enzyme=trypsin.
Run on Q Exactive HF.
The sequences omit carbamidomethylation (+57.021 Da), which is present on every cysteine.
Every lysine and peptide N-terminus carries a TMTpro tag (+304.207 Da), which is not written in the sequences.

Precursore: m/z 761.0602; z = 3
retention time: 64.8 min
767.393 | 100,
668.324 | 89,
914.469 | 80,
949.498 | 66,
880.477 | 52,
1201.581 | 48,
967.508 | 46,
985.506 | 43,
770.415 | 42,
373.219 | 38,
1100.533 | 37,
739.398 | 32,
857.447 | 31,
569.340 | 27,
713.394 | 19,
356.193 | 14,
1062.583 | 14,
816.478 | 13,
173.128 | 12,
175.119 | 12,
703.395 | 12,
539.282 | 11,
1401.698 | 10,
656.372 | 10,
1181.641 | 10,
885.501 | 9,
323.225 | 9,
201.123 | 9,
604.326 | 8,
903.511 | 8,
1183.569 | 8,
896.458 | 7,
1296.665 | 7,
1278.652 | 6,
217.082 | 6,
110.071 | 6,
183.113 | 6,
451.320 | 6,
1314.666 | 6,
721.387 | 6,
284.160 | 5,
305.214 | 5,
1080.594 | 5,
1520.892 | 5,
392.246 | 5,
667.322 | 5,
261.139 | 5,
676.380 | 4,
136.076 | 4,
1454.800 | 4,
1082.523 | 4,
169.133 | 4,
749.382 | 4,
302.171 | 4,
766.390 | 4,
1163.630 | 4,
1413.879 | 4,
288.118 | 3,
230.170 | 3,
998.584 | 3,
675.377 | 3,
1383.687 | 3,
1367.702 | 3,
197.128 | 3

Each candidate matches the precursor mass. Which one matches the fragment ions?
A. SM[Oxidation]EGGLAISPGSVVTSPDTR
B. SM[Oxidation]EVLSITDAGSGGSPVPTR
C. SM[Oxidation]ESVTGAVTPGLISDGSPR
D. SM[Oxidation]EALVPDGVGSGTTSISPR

Answer: B
b and y ions matched to peaks: 4 for A, 23 for B, 4 for C and 4 for D.

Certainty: 0.99
Peak assignments: 175.119 = y1 +R, 373.219 = y3 +PT, 569.340 = y5 +PV, 656.372 = y6 +S, 713.394 = y7 +G, 770.415 = y8 +G, 857.447 = y9 +S, 914.469 = y10 +G, 985.506 = y11 +A, 1100.533 = y12 +D, 1201.581 = y13 +T, 1314.666 = y14 +I, 1401.698 = y15 +S, 392.246 = b1 +S, 539.282 = b2 +M[Oxidation], 668.324 = b3 +E, 767.393 = b4 +V, 880.477 = b5 +L, 967.508 = b6 +S, 1080.594 = b7 +I, 1181.641 = b8 +T, 1296.665 = b9 +D, 1367.702 = b10 +A, 356.193 = y3-NH3, 896.458 = y10-H2O, 1082.523 = y12-H2O, 1183.569 = y13-H2O, 1383.687 = y15-H2O, 604.326 = b3-CH4SO, 703.395 = b4-CH4SO, 749.382 = b4-H2O, 816.478 = b5-CH4SO, 903.511 = b6-CH4SO, 949.498 = b6-H2O, 1062.583 = b7-H2O, 1163.630 = b8-H2O, 1278.652 = b9-H2O, 739.398 = a4, 169.133 = int. PV-CO, 173.128 = int. LS-CO, 183.113 = int. LS-H2O, 197.128 = int. PV, 201.123 = int. LS, 217.082 = int. TD, 284.160 = int. SPV, 288.118 = int. TDA, 302.171 = int. SIT, 305.214 = cleaved tag